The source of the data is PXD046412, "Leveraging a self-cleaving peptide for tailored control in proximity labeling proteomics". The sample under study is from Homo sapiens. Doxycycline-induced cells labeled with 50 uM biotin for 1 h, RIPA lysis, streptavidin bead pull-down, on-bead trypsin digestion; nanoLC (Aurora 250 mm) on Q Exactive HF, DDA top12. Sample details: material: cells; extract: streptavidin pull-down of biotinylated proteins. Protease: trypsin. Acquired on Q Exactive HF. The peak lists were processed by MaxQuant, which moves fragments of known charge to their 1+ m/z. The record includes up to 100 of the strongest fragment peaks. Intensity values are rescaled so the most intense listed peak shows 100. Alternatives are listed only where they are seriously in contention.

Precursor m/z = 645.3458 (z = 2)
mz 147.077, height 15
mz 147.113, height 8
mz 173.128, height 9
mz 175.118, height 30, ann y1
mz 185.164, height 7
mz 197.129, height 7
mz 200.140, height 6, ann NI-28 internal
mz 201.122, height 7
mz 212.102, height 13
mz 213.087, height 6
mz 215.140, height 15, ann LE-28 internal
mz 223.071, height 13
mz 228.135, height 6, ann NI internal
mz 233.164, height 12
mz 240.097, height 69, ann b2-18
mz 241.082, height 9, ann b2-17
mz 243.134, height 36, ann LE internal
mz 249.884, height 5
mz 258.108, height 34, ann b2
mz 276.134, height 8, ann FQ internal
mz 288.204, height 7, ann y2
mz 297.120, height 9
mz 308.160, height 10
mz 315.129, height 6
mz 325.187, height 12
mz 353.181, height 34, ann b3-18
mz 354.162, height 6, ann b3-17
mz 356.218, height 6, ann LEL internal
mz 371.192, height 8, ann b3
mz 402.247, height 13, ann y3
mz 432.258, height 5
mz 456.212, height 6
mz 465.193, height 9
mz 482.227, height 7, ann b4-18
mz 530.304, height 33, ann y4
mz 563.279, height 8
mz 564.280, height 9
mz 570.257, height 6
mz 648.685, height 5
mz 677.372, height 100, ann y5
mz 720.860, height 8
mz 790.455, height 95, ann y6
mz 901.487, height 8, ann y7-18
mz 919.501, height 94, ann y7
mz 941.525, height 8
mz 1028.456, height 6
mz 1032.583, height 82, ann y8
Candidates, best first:
#1 EQLELFQNIR (very high)
Calculated mass: 1288.6776 Da
Mass error: -0.4 ppm
Share of listed intensity explained: 77%
Protein: GTP-binding protein 4 (GTPBP4, Q9BZE4)
Location: 267-276
Taxon: Homo sapiens
Observed mass: 1288.677 Da
Order not fixed by the main ion series: E1-Q2